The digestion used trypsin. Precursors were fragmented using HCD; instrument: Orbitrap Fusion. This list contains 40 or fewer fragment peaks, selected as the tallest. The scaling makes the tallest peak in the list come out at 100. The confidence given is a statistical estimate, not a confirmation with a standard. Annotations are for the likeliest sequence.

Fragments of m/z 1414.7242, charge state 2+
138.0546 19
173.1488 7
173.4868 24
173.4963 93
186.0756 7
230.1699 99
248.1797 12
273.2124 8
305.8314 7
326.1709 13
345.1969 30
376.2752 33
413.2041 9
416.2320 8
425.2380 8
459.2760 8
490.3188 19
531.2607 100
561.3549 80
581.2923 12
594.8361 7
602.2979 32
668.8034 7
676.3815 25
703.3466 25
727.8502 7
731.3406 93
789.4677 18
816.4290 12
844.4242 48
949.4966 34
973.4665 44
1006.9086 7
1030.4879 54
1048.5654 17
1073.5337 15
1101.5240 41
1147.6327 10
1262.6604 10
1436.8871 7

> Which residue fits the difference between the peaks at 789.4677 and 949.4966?
Gap of 160.0289 observed, consistent with residue mass 160.0306 for cysteine (C) with carbamidomethylation.

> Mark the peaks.
y1 +K[+229.1629] 376.2752 | y2 +N 490.3188 | y3 +A 561.3549 | y4 +D 676.3815 | y5 +L 789.4677 | y6 +C[+57.0215] 949.4966 | y7 +V 1048.5654 | y8 +V 1147.6327 | y9 +D 1262.6604 | b1 +[+229.1629]-D 345.1969 | b2 +A 416.2320 | b3 +D 531.2607 | b4 +A 602.2979 | b5 +E 731.3406 | b6 +I 844.4242 | b7 +E 973.4665 | b8 +G 1030.4879 | b9 +A 1101.5240 | a5 703.3466 | a6 816.4290 | a9 1073.5337 | internal PLD 326.1709 | internal SPLD 413.2041 | internal PLDV 425.2380 | internal PASPLD 581.2923 | whole tag 230.1699

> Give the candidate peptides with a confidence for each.
  [+229.1629]-DADAEIEGAPASPLDVVC[+57.0215]LDANK[+229.1629] 99%

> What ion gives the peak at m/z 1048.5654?
It is y7 at m/z 1048.5654: the last 7 residues (VCLDANK), charge 1+.

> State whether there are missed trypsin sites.
No missed cleavages.

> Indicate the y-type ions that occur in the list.
y1, y2, y3, y4, y5, y6, y7, y8 and y9.

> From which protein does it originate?
Myomesin-1 (MYOM1, A0A480KXA1), residues 469 to 491 (not unique: other genes encoding it, 2).